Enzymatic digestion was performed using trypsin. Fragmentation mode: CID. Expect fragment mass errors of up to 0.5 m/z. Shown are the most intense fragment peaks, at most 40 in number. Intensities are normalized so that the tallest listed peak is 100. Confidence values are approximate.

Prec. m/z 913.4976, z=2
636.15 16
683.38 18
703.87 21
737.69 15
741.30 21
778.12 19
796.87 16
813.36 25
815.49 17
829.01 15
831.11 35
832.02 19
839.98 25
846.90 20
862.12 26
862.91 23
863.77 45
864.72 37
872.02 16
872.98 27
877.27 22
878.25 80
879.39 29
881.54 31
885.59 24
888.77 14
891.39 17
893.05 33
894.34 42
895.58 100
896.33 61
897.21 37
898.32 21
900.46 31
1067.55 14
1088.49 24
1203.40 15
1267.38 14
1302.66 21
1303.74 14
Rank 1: VPITIVDTSSSPEQKPK (firm)
Modified residues: none
Chemical formula: C80H136N20O28
Theoretical neutral mass: 1824.9833 Da
Precursor mass error: -1.4 ppm
Explained intensity: 18%
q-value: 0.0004
Measured neutral mass: 1824.981 Da
Order not shown by the fragments: I3-I5, T8-S9, S11-K17
Identified fragments:
m/z 813.36: y7
m/z 815.49: y15^2
m/z 863.77: y16^2
m/z 900.46: y8
m/z 1088.49: y10
m/z 1203.40: y11
m/z 1302.66: y12
m/z 1303.74: y12+i